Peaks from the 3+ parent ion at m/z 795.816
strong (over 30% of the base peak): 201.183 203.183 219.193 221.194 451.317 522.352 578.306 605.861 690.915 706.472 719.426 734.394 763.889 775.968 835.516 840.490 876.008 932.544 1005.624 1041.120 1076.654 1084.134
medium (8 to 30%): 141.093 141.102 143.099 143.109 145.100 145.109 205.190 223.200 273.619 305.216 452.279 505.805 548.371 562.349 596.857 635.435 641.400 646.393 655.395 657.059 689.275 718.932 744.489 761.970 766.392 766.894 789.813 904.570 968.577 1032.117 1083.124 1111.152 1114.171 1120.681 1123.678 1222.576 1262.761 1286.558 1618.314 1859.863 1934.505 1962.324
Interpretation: [iTRAQ8plex]-TGDK[iTRAQ8plex]ISVAGLEAIAK[iTRAQ8plex] (prob. 0.99)
Modifications: an iTRAQ 8-plex tag on the N-terminus, an iTRAQ 8-plex tag on K4 and an iTRAQ 8-plex tag on K15; Elemental formula: C85[13C]21H185N26[15N]3O31; Matched intensity: 52%; Neutral mass: 2384.426 Da; Residues the ladder does not order: T1-D3
Peak labels:
451.317	y1 +K[iTRAQ8plex]
522.352	y2 +A
635.435	y3 +I
706.472	y4 +A
835.516	y5 +E
1005.624	y7 +GL
1076.654	y8 +A
1262.761	y10 +SV
904.570	y12²⁺ +K[iTRAQ8plex]I
578.306	b3 +[iTRAQ8plex]-TGD
505.805	b4²⁺ +K[iTRAQ8plex]
1123.678	b5 +I
562.349	b5²⁺
605.861	b6²⁺ +S
655.395	b7²⁺ +V
690.915	b8²⁺ +A
719.426	b9²⁺ +G
775.968	b10²⁺ +L
840.490	b11²⁺ +E
876.008	b12²⁺ +A
932.544	b13²⁺ +I
596.857	b6-H2O²⁺
646.393	b7-H2O²⁺
789.813	p-H2O³⁺
305.216	tag ion

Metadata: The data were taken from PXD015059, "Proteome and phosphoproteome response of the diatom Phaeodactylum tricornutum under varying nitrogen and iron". Sample source (organism): Phaeodactylum tricornutum. The peptides were measured on LTQ Orbitrap Velos.